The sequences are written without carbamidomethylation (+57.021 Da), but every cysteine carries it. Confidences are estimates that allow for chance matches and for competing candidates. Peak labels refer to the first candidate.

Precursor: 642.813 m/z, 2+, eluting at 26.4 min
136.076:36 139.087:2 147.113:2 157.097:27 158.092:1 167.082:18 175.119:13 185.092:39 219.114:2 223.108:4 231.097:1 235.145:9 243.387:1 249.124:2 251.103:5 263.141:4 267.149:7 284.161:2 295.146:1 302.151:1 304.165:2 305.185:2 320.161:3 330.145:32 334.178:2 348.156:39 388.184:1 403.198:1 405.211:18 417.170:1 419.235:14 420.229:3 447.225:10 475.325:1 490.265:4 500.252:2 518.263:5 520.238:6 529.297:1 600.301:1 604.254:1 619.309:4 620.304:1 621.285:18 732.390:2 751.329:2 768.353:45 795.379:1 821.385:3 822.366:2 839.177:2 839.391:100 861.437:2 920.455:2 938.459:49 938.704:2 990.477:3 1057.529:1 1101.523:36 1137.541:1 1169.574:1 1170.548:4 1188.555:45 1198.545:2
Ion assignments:
m/z 147.113: y1
m/z 267.149: a2
m/z 295.146: b2
m/z 305.185: y3
m/z 619.309: y6
m/z 732.390: y7
m/z 861.437: y8
m/z 990.477: y9
m/z 1137.541: y10
Putative IDs:
1) FFEEIAQDTGK, high
Mods: none
Chemical formula: C58H85N13O20
Calculated mass: 1283.6034 Da
Explained intensity: 4%
Backbone bonds with an ion: 7 of 10
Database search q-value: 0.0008
Measured neutral mass: 1283.611 Da

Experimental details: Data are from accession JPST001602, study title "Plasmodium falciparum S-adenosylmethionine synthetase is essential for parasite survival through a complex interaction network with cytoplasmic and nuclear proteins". For digestion, trypsin was used. Method used for fragmentation: HCD.